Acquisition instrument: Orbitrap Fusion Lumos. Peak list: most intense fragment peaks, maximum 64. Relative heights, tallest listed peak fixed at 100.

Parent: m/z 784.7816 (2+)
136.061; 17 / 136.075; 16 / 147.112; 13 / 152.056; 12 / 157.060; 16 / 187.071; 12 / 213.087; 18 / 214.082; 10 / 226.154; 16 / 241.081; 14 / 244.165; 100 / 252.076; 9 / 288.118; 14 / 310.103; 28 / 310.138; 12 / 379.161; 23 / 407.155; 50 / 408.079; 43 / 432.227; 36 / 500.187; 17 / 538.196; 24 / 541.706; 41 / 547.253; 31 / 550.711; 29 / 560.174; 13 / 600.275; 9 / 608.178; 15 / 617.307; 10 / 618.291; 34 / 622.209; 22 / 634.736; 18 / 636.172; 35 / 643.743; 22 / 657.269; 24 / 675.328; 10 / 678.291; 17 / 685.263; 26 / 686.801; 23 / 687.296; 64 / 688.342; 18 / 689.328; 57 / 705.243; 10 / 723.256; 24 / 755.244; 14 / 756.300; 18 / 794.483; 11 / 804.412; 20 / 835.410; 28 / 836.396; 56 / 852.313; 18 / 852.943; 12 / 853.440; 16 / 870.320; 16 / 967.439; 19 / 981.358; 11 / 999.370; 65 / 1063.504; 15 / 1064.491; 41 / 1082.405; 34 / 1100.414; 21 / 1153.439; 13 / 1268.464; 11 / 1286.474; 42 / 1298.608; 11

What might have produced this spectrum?
(ac)-S(ph)ES(ph)PMFAANGMPK
Confidence: almost certain
Next best: none in contention

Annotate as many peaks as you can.
y1 = 147.112; y2 = 244.165; y4 = 432.227; y6 = 617.307; y7 = 688.342; y8 = 835.410; y10 = 1063.504; y2-H2O = 226.154; y6-NH3 = 600.275; b2-H3PO4 = 241.081; b3-H3PO4 = 408.079; b5-H3PO4 = 636.172

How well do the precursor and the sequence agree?
That is an error of -0.2 ppm, since the calculated m/z is 784.7817.

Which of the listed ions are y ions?
y1, y2, y4, y6, y7, y8 and y10.

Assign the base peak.
Peak at m/z 244.165, assigned y2: the last 2 residues (PK), charge 1+.